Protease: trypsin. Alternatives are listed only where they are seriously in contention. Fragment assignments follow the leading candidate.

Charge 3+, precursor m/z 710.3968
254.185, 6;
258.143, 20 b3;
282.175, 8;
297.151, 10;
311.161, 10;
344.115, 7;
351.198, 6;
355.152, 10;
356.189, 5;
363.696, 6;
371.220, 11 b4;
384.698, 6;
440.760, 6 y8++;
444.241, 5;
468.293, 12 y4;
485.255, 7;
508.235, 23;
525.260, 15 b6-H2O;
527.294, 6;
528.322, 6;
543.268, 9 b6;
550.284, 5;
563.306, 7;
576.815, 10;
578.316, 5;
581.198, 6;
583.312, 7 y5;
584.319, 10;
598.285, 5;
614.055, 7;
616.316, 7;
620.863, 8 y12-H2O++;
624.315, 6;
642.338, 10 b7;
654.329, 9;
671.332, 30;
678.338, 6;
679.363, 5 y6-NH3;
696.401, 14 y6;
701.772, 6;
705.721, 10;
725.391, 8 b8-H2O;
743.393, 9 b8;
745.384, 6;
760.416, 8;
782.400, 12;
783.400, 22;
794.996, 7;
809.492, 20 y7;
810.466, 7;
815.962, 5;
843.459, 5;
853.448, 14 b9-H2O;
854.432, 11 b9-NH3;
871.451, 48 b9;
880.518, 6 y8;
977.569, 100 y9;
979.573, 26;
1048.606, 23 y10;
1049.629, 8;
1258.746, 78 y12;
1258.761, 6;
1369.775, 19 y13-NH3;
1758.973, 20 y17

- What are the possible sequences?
  1. SLGIGDVTQPLAPAIIDALHK (confidence 0.99)

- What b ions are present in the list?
  b3, b4, b6, b7, b8 and b9.

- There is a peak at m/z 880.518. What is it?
  Ion y8 is the peak at m/z 880.518: the last 8 residues (AIIDALHK), charge 1+.

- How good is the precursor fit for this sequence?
  m/z (calc) = 710.4037; error = -9.7 ppm.